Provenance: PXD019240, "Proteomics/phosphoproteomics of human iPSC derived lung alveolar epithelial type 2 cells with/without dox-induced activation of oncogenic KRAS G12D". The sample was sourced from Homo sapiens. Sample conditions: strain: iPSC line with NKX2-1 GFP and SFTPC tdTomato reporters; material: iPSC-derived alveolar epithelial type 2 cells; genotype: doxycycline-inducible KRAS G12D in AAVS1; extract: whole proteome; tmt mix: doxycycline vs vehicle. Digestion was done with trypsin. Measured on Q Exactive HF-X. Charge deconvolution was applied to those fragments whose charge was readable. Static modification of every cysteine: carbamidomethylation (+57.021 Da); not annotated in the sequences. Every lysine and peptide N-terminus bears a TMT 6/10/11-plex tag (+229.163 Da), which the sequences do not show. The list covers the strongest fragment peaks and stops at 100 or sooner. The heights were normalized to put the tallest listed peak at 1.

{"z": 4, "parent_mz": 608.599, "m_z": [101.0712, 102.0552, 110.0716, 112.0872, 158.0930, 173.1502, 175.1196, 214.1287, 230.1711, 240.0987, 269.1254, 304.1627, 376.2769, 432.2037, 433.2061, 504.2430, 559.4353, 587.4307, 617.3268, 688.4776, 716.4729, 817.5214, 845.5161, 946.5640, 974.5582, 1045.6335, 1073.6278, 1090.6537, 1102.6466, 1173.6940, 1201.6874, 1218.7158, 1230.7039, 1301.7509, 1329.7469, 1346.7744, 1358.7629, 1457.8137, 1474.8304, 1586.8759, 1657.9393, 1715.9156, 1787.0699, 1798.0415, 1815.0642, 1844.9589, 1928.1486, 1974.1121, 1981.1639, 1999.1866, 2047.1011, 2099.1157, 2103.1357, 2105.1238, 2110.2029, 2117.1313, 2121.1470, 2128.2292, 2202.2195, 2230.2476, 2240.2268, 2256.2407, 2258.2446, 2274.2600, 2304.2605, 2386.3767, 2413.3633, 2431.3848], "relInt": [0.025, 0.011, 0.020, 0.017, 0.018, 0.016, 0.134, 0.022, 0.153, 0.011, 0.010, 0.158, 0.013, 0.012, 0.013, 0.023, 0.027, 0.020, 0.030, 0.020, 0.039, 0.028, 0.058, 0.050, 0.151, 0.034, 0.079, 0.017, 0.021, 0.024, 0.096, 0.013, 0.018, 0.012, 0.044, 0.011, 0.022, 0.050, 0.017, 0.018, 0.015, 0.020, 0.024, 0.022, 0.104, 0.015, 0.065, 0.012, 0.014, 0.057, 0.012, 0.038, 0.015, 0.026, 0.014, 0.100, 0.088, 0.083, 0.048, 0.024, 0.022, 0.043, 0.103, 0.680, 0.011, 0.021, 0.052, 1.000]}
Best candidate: KEEEVQQQKLAEER
Confidence: firm, 99%
Modified residues: only the fixed ones | Intensity explained: 66% | Bonds covered: 13 of 13 | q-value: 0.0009 | Protein: FAS-associated factor 2 (FAF2, Q96CS3) | Observed mass: 2430.367 Da | Residues whose order the peaks leave open: none
Interpreted peaks: 175.1196: y_1, 304.1627: y_2, 433.2061: y_3, 504.2430: y_4, 617.3268: y_5, 1102.6466: y_7, 1230.7039: y_8, 1358.7629: y_9, 1586.8759: y_11, 1715.9156: y_12, 1844.9589: y_13, 587.4307: b_1, 716.4729: b_2, 845.5161: b_3, 974.5582: b_4, 1073.6278: b_5, 1201.6874: b_6, 1329.7469: b_7, 1457.8137: b_8, 1815.0642: b_9, 1928.1486: b_10, 1999.1866: b_11, 2128.2292: b_12, 158.0930: y_1-NH3, 1798.0415: b_9-NH3, 1981.1639: b_11-H2O, 2110.2029: b_12-H2O, 2240.2268: b_13-NH3, 559.4353: a_1, 688.4776: a_2, 817.5214: a_3, 946.5640: a_4, 1045.6335: a_5, 1173.6940: a_6, 1301.7509: a_7, 1787.0699: a_9, 2431.3848: precursor, 101.0712: Q immonium, 102.0552: E immonium, 112.0872: R-NH3 immonium, 230.1711: tag ion